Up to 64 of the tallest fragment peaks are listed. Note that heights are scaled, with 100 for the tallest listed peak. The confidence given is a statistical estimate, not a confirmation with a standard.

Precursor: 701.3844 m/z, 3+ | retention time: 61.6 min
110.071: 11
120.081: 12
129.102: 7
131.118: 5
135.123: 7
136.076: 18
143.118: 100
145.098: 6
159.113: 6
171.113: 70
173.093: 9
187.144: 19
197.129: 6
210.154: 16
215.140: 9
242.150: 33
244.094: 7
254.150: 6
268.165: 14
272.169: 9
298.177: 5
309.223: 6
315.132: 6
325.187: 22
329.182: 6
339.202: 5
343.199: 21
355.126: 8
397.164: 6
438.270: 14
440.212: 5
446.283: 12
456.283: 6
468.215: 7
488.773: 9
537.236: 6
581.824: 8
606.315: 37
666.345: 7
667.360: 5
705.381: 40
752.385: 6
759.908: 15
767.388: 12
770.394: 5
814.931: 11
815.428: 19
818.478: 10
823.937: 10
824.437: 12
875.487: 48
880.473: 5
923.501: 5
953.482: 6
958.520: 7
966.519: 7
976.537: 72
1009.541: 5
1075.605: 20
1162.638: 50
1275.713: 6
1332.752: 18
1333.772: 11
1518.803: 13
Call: AVATLQGEGLSVTGIVC[Carbamidomethyl]HVGK[Label:13C(6)], probability 99%
Precursor error: +0.8 ppm
Backbone bonds with an ion: 16 of 20
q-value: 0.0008
From protein: Dehydrogenase/reductase SDR family member 4 (Dhrs4, Q99LB2)
Protein positions: 73-93
Residues the ladder does not order: A1-V2, G7-E8, G14-I15, G20-K21
Fragment ions:
| m/z | ion |
|---|---|
| 110.071 | imm H |
| 135.123 | y1-H2O |
| 143.118 | a2 |
| 145.098 | internal AT-CO |
| 171.113 | b2 |
| 173.093 | internal AT |
| 187.144 | internal TL-CO |
| 197.129 | internal TL-H2O |
| 210.154 | y2 |
| 215.140 | internal TL |
| 242.150 | b3 |
| 244.094 | internal GEG |
| 309.223 | y3 |
| 315.132 | internal QGE |
| 325.187 | b4-H2O |
| 343.199 | b4 |
| 397.164 | internal VC[Carbamidomethyl]H |
| 438.270 | b5-H2O |
| 446.283 | y4 |
| 456.283 | b5 |
| 488.773 | y9++ |
| 581.824 | y11++ |
| 606.315 | y5 |
| 705.381 | y6 |
| 759.908 | y15++ |
| 814.931 | y16-H2O++ |
| 815.428 | y16-NH3++ |
| 823.937 | y16++ |
| 824.437 | y16++ isotope |
| 875.487 | y8 |
| 880.473 | y17++ |
| 958.520 | y9-H2O |
| 966.519 | y19++ |
| 976.537 | y9 |
| 1009.541 | b11-H2O |
| 1075.605 | y10 |
| 1162.638 | y11 |
| 1275.713 | y12 |
| 1332.752 | y13 |
| 1518.803 | y15 |

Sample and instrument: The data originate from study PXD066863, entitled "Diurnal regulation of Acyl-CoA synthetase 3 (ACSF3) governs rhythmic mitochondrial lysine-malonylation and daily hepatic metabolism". The sample under study is from Mus musculus. Recorded for this sample: material: liver; genotype: Acsf3 knockdown (sh-Acsf3); time: 21 hour; extract: anti-malonyl-lysine antibody enrichment; spike-in: heavy SILAC liver reference mix. Enzymatic digestion was performed using trypsin. Note that the data were acquired on Orbitrap Exploris 480 with HCD fragmentation.